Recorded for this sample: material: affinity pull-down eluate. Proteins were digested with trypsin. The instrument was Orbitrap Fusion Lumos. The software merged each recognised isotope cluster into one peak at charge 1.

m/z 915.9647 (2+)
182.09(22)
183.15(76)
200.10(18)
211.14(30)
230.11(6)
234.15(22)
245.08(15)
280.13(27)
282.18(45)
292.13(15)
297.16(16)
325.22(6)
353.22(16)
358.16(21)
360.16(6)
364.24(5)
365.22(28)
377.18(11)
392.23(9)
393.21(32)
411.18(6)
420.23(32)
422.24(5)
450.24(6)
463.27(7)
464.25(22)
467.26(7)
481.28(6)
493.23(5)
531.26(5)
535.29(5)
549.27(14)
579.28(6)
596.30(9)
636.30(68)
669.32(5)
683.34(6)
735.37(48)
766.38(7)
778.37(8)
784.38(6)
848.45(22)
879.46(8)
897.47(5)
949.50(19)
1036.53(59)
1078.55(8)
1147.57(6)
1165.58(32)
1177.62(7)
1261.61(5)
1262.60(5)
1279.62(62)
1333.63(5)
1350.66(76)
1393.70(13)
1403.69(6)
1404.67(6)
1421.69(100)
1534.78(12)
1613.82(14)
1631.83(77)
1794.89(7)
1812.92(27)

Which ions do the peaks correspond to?
182.09 -> b2-H2O, 183.15 -> int(PI-CO), 200.10 -> b2, 211.14 -> int(PI), 234.15 -> y2, 280.13 -> b3-NH3, 282.18 -> int(API), 297.16 -> b3, 353.22 -> int(APIA), 392.23 -> b4-H2O, 393.21 -> b4-NH3, 420.23 -> y3, 463.27 -> b5-H2O, 464.25 -> b5-NH3, 467.26 -> int(PIAAN), 481.28 -> b5, 531.26 -> y4-H2O, 535.29 -> b6-NH3, 549.27 -> y4, 596.30 -> int(PIAANE), 636.30 -> y5, 735.37 -> y6, 778.37 -> b8-NH3, 848.45 -> y7, 949.50 -> y8, 1036.53 -> y9, 1078.55 -> b11-H2O, 1147.57 -> y10-H2O, 1165.58 -> y10, 1177.62 -> b12-H2O, 1261.61 -> y11-H2O, 1262.60 -> y11-NH3, 1279.62 -> y11, 1333.63 -> y12-NH3, 1350.66 -> y12, 1393.70 -> b14-H2O, 1403.69 -> y13-H2O, 1404.67 -> y13-NH3, 1421.69 -> y13, 1534.78 -> y14, 1613.82 -> y15-H2O, 1631.83 -> y15

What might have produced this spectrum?
QAPIAANESTIVSEWSK (prob. 99%)

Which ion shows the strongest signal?
m/z 1421.69 is labelled y13, which refers to the last 13 residues (AANESTIVSEWSK), charge 1+.